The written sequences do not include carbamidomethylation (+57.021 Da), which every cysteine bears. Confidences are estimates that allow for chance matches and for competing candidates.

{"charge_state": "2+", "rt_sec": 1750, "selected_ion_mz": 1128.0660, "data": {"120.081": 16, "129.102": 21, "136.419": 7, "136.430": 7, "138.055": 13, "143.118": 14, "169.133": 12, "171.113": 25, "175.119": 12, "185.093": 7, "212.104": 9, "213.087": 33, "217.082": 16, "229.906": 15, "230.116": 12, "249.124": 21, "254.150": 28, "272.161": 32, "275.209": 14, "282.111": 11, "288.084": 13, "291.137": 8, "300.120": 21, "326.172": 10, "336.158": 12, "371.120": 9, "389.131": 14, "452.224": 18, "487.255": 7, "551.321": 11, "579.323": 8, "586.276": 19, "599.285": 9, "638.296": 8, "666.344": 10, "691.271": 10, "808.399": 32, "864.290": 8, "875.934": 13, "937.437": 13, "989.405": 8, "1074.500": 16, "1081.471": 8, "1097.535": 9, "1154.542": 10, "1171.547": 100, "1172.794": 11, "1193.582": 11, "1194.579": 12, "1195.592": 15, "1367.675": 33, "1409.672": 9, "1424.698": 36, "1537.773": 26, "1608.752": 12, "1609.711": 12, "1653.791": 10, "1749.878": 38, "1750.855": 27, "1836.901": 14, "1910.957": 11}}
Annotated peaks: 120.081 (immonium F), 143.118 (a2), 171.113 (b2), 175.119 (y1), 185.093 (int SP), 213.087 (int PD), 249.124 (int TF), 254.150 (b3-H2O), 272.161 (b3), 282.111 (int SPD-H2O), 300.120 (int SPD), 326.172 (int PDL), 336.158 (int TFS), 452.224 (y3), 586.276 (y10++), 638.296 (y5), 808.399 (y7), 937.437 (y8), 1074.500 (y9), 1154.542 (y10-NH3), 1171.547 (y10), 1367.675 (y12), 1424.698 (y13), 1537.773 (y14), 1749.878 (y16), 1836.901 (y17)
Possible sequences:
1. AVTFSPDLGPVPHEGLGEYNR | very high, 99%
Chemical formula: C101H151N27O32
Intensity explained: 60%
Bonds covered: 14 of 20
Protein match: Calmodulin-regulated spectrin-associated protein 3 (CAMSAP3, Q9P1Y5)
Location: 681-701
Species: Homo sapiens
Stretches of unproven order: A1-V2, P6-D7, P10-V11, G15-L16, G17-E18, Y19-N20

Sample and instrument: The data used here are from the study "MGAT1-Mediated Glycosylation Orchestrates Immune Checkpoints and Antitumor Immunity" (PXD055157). The sample was obtained from Homo sapiens. Conditions of this sample: strain: MDA-MB-468; material: cell lysate; extract: anti-Flag immunopurification, on-bead digest. Cleaved with trypsin. Precursors were fragmented using HCD; instrument: Q Exactive Plus.